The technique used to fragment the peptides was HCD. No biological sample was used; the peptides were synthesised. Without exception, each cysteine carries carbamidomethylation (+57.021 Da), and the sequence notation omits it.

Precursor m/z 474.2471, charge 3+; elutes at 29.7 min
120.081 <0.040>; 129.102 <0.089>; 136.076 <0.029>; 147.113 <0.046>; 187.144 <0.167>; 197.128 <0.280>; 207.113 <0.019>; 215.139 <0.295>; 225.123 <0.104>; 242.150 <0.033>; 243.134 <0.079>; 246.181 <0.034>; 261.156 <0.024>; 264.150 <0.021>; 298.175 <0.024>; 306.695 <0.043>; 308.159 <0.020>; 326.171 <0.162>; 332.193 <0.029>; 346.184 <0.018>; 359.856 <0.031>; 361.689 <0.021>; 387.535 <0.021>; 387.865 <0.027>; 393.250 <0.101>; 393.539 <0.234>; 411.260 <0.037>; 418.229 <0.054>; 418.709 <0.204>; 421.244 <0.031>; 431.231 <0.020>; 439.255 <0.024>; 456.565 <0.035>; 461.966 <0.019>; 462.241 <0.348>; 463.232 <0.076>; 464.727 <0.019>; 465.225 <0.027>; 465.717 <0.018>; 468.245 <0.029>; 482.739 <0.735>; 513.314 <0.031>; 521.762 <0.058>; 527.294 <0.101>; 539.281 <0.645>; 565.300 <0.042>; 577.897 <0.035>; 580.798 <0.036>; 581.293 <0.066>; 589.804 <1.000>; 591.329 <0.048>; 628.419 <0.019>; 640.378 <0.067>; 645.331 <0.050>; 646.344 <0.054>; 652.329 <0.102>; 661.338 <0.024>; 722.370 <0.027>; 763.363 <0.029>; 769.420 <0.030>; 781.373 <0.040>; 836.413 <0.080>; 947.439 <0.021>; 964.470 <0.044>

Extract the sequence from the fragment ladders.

With m/z 474.2471 and charge 3+, the precursor has a neutral mass of 1419.719 Da.

y ions read from the C-terminal end; the starting point is water plus a proton (19.018):
y1 147.113: +128.095 = K
y2 261.156: +114.043 = N
y3 332.193: +71.037 = A
y4 463.232: +131.039 = M
y5 591.329: +128.097 = K
y6 722.370: +131.041 = M
y7 836.413: +114.043 = N
y8 964.470: +128.057 = Q
Step from the last y ion to MH+: 456.26 = residues not identified by this step

These steps get as far as [456.26 Da]QNMKMANK, leaving the gaps open.

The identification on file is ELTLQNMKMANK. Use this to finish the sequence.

ELTL weighs 456.258, for the gap of 456.26.
The peptide's calculated mass is 1419.721 Da.

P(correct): 99%
Ions assigned: y1-H2O at 129.102; y1 at 147.113; a2 at 215.139; b2-H2O at 225.123; int. LQ at 242.150; b2 at 243.134; y2 at 261.156; b3-H2O at 326.171; y3 at 332.193; y9^3+ at 359.856; y6^2+ at 361.689; y10^3+ at 393.539; y7^2+ at 418.709; y11^3+ at 431.231; b4-H2O at 439.255; y4 at 463.232; prec-H2O^3+ at 468.245; y8^2+ at 482.739; y9^2+ at 539.281; b10^2+ at 580.798; y10-NH3^2+ at 581.293; y10^2+ at 589.804; y5 at 591.329; y11^2+ at 646.344; y6 at 722.370; y7 at 836.413; y8-NH3 at 947.439; y8 at 964.470